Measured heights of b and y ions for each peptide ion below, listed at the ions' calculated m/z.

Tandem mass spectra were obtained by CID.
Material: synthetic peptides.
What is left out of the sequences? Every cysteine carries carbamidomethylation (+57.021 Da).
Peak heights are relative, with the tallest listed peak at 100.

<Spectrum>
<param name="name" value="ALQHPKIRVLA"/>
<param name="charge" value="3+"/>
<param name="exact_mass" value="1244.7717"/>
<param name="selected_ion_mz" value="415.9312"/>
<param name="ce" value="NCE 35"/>
<x>185.128 398.774 450.246 458.309 467.303 522.327 531.333 571.393 578.869 587.875 796.540</x>
<I>6 15 3 2 7 15 100 2 2 10 4</I>
<assignment>"b2" "y7++" "b4" "y4" "y8++" "b9++" "y9++" "y5" "b10++" "y10++" "y7"</assignment>
</Spectrum>

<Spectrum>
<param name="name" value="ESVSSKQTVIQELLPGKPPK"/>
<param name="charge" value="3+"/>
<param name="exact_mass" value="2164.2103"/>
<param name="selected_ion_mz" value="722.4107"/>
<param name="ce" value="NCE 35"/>
<x>244.166 312.197 341.218 368.739 373.688 403.182 425.281 469.313 473.746 489.803 490.214 526.335 530.288 553.832 594.317 610.374 618.309 623.388 658.838 659.908 710.432 715.380 736.472 746.368 771.922 774.461 820.449 838.509 847.416 848.959 849.556 882.025 913.007 925.541 946.484 961.533 975.075 978.598 1010.060 1018.591 1059.568 1106.657 1187.627 1316.669 1542.837</x>
<I>4 5 21 4 4 4 2 4 4 4 4 14 5 7 12 11 7 100 34 18 39 5 20 4 7 4 7 7 5 5 11 7 5 20 16 16 12 14 5 7 11 7 4 4 4</I>
<assignment>"y2" "y6++" "y3" "y7++" "b7++" "b4" "y8++" "y4" "b9++" "y9++" "b5" "y5" "b10++" "y10++" "b11++" "y11++" "b6" "y6" "b12++" "y12++" "y13++" "b13++" "y7" "b7" "b14++" "y14++" "b15++" "y15++" "b8" "b16++" "y8" "y16++" "b17++" "y17++" "b9" "b18++" "y18++" "y9" "b19++" "y19++" "b10" "y10" "b11" "b12" "b14"</assignment>
</Spectrum>

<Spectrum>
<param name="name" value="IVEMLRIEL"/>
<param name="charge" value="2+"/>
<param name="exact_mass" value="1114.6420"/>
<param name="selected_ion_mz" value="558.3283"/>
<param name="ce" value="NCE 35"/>
<x>213.160 261.145 342.202 371.718 374.229 428.260 452.252 473.243 492.781 501.786 530.330 586.327 643.414 742.428 774.454 855.512 903.497 984.555 1002.565</x>
<I>29 6 12 4 9 6 6 12 100 7 48 11 21 18 22 28 90 26 3</I>
<assignment>"b2" "y2" "b3" "b6++" "y3" "b7++" "y7++" "b4" "b8++" "y8++" "y4" "b5" "y5" "b6" "y6" "b7" "y7" "b8" "y8"</assignment>
</Spectrum>